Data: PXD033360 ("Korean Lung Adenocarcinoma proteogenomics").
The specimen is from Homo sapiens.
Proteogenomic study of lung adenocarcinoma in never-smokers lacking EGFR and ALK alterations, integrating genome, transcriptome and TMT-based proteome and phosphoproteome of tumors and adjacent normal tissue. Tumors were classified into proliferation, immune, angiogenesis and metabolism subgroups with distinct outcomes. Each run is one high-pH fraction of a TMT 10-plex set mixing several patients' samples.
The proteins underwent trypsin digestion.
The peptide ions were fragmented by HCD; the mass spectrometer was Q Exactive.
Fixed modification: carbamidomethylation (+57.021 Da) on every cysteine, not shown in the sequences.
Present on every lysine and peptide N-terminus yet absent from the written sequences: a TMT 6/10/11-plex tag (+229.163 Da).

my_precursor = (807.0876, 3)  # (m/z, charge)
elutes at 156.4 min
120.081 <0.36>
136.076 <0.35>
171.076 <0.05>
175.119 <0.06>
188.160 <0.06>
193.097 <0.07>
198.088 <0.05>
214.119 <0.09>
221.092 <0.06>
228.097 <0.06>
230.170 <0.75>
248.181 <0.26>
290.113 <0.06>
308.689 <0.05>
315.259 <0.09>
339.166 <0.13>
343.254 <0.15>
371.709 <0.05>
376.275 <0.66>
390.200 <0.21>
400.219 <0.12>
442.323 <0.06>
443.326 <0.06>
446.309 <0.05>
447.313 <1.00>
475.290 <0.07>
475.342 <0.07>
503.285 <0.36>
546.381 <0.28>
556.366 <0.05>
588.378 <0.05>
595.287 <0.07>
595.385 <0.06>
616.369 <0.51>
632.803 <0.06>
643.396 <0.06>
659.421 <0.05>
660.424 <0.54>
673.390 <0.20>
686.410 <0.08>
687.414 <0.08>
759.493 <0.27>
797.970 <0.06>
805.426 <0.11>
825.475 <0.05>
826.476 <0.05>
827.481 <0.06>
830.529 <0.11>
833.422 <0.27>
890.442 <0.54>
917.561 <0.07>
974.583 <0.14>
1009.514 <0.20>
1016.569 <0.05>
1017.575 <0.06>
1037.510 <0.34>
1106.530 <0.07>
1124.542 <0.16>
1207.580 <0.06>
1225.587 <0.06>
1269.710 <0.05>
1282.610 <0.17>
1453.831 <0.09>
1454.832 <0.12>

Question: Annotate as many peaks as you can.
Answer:
y1: 376.275
y2: 447.313
y3: 546.381
y4: 660.424
y5: 759.493
y6: 830.529
y7: 917.561
y8: 974.583
b1: 390.200
b2: 503.285
b3: 616.369
b4: 673.390
b5: 833.422
b6: 890.442
b7: 1037.510
b8: 1124.542
b9: 1225.587
b10: 1282.610
y4-NH3: 643.396
b8-H2O: 1106.530
b9-H2O: 1207.580
a2: 475.290
a3: 588.378
a5: 805.426
a7: 1009.514
internal GY-CO: 193.097
internal VN: 214.119
internal GY: 221.092
immonium F: 120.081
immonium Y: 136.076
intact tag: 230.170

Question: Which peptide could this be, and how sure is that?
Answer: CLIGCGFSTGYGSAVNVAK
Confidence: 0.99

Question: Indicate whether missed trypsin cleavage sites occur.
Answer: Count: 0.